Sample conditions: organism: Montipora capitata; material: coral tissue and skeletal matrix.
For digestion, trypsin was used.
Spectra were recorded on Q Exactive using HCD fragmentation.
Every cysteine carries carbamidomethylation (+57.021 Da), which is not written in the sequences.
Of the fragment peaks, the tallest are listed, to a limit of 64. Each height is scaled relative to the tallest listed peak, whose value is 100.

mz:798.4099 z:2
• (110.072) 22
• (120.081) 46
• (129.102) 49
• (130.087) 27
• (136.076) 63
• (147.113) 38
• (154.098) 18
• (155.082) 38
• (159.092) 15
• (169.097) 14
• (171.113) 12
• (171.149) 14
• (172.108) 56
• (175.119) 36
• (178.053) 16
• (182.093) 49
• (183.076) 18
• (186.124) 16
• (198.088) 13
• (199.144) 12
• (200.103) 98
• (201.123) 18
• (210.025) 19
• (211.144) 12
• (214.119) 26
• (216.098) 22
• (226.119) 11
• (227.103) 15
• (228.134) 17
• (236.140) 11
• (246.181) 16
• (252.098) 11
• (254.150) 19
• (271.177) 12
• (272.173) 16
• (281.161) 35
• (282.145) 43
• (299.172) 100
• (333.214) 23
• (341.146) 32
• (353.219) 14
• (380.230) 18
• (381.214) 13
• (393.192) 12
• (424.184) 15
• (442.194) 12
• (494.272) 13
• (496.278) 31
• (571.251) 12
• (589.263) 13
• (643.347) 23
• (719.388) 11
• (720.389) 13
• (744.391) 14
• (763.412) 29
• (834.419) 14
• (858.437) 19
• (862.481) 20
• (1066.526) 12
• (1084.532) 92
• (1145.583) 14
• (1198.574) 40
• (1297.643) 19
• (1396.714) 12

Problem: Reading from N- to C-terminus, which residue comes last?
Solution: Lysine, written K.

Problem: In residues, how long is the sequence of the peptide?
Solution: Residues: 14.

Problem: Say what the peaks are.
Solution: 120.081 -> imm F, 129.102 -> y1-H2O, 130.087 -> y1-NH3, 136.076 -> imm Y, 147.113 -> y1, 171.113 -> int. AV, 171.149 -> int. VV-CO, 172.108 -> a2, 182.093 -> b2-H2O, 183.076 -> b2-NH3, 186.124 -> int. VN-CO, 198.088 -> int. NT-H2O, 199.144 -> int. VV, 200.103 -> b2, 214.119 -> int. VN, 216.098 -> int. NT, 227.103 -> int. PE, 246.181 -> y2, 271.177 -> a3, 281.161 -> b3-H2O, 282.145 -> b3-NH3, 299.172 -> b3, 333.214 -> y3, 341.146 -> int. NPE, 380.230 -> b4-H2O, 381.214 -> b4-NH3, 442.194 -> int. PENT, 494.272 -> b5-H2O, 496.278 -> y4, 589.263 -> int. PENTF, 643.347 -> y5, 744.391 -> y6, 834.419 -> b8-H2O, 858.437 -> y7, 1066.526 -> y9-H2O, 1084.532 -> y9, 1198.574 -> y10, 1297.643 -> y11, 1396.714 -> y12

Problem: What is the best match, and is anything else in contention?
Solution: QAVVNPENTFYSVK, probability 99%

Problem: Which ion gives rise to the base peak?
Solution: The signal at m/z 299.172 is annotated b3: the first 3 residues (QAV), charge 1+.

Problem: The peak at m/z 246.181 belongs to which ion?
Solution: Identity of m/z 246.181: y2 - the last 2 residues (VK), charge 1+.

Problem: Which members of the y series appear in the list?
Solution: y1, y2, y3, y4, y5, y6, y7, y9, y10, y11 and y12.